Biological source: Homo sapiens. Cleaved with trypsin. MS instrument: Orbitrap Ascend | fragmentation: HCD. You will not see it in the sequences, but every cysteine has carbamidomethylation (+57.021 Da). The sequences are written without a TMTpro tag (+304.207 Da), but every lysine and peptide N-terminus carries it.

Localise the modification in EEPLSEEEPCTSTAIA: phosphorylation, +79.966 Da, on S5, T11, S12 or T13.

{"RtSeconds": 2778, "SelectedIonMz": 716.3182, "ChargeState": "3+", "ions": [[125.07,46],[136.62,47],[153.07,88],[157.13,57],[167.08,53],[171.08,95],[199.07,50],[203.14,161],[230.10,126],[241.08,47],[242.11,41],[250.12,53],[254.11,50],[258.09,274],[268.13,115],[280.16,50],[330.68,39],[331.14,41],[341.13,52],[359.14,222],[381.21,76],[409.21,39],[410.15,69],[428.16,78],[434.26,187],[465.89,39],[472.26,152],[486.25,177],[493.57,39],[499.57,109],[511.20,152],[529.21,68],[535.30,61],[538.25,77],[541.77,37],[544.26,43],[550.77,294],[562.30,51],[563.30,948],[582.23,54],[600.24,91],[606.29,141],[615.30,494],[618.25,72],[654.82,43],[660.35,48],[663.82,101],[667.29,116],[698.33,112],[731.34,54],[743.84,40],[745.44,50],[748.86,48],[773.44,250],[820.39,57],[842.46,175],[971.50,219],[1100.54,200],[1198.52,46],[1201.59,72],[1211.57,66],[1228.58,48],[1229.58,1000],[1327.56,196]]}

The location is S5: EEPLS[Phospho]EEEPCTSTAIA. It is S5, and not T11, that fits y(8) at 820.39, b(7) at 1198.52 and b(8) at 1327.56. Putting the modification on S5 matches y(8) at 820.39, b(7) at 1198.52 and b(8) at 1327.56; putting it on S12 does not. Supporting ion data: y(8) at 820.39, b(7) at 1198.52 and b(8) at 1327.56. Fit: S5, not T13.

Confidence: strong, 95%
Annotation:
1229.58 b(8)-H3PO4
563.30 b(2)
258.09 internal-PC
773.44 b(4)
359.14 internal-PCT
971.50 b(6)-H3PO4
1100.54 b(7)-H3PO4
1327.56 b(8)
434.26 b(1)
842.46 b(5)-H3PO4
203.14 y(2)
230.10 internal-PC-CO
618.25 internal-PCTSTA
535.30 a(2)
820.39 y(8)
341.13 internal-PCT-H2O
745.44 a(4)
660.35 b(3)
1198.52 b(7)